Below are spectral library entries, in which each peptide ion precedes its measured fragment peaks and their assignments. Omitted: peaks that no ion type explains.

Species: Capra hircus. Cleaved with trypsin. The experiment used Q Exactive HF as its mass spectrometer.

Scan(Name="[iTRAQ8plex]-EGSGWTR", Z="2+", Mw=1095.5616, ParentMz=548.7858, mz=[112.087, 158.093, 159.090, 175.119, 259.141, 276.170, 305.212, 434.251, 445.219, 519.265, 606.304, 617.316, 635.326, 663.321, 821.418], ab=[22, 25, 65, 100, 26, 14, 26, 32, 13, 16, 12, 11, 35, 73, 12], ann=["R-NH3 immonium", "y1-NH3", "W immonium", "y1", "y2-NH3", "y2", "tag ion", "b1", "y3-NH3", "y4", "y5", "b4-H2O", "b4", "y6", "b5"])
Certainty: very high, 99%

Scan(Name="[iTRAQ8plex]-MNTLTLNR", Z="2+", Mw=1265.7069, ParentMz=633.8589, mz=[104.053, 112.087, 158.093, 175.119, 272.137, 289.162, 385.219, 402.245, 408.256, 436.248, 486.264, 503.295, 550.293, 616.379, 623.348, 651.342, 717.427, 764.429, 814.452, 831.465, 865.477], ab=[13, 16, 19, 100, 47, 18, 15, 23, 18, 49, 17, 50, 38, 30, 16, 38, 34, 14, 27, 76, 15], ann=["M immonium", "R-NH3 immonium", "y1-NH3", "y1", "y2-NH3", "y2", "y3-NH3", "y3", "a1", "b1", "y4-NH3", "y4", "b2", "y5", "a3", "b3", "y6", "b4", "y7-NH3", "y7", "b5"])
Certainty: very high, 99%

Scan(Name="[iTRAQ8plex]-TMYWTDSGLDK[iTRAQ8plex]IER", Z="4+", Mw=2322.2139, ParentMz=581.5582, mz=[102.055, 104.053, 136.076, 158.092, 159.092, 171.112, 175.119, 304.162, 406.256, 417.247, 425.275, 482.789, 509.300, 519.286, 537.296, 567.837, 611.358, 668.870, 672.364, 700.359, 719.397], ab=[7, 11, 70, 4, 100, 4, 28, 4, 25, 4, 17, 4, 7, 11, 37, 7, 19, 14, 12, 24, 7], ann=["E immonium", "M immonium", "Y immonium", "y1-NH3", "W immonium", "int(GL)", "y1", "y2", "b1", "y3", "y4 2+", "y5 2+", "a2", "b2-H2O", "b2", "y7 2+", "y8 2+", "y9 2+", "a3", "b3", "y10 2+"])
Certainty: very high, 99%

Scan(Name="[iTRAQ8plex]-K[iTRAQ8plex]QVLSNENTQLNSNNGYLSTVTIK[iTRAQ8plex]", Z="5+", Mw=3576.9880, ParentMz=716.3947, mz=[101.071, 102.055, 136.076, 173.129, 183.113, 201.124, 202.083, 282.704, 305.210, 369.257, 433.285, 451.314, 482.820, 539.362, 564.399, 573.873, 582.878, 630.894, 639.899, 665.447, 704.423, 737.505, 761.443, 764.511, 802.961, 811.964, 865.568, 866.990, 867.491, 875.997, 924.029, 932.538, 952.594, 989.557, 1077.724], ab=[18, 6, 54, 10, 8, 8, 9, 5, 14, 14, 34, 100, 47, 37, 35, 5, 15, 6, 32, 58, 48, 9, 44, 9, 23, 26, 8, 11, 13, 35, 8, 13, 11, 6, 5], ann=["Q immonium", "E immonium", "Y immonium", "int(LS-CO)", "int(LS-H2O)", "int(LS)", "int(SN)", "y2 2+", "tag ion", "b1 2+", "b2 2+", "y1", "b3 2+", "b4 2+", "y2", "b5-H2O 2+", "b5 2+", "b6-H2O 2+", "b6 2+", "y3", "b7 2+", "b1", "b8 2+", "y4", "b9-H2O 2+", "b9 2+", "b2", "b10-H2O 2+", "b10-NH3 2+", "b10 2+", "b11-NH3 2+", "b11 2+", "y6", "b12 2+", "b4"])
Certainty: high, 90%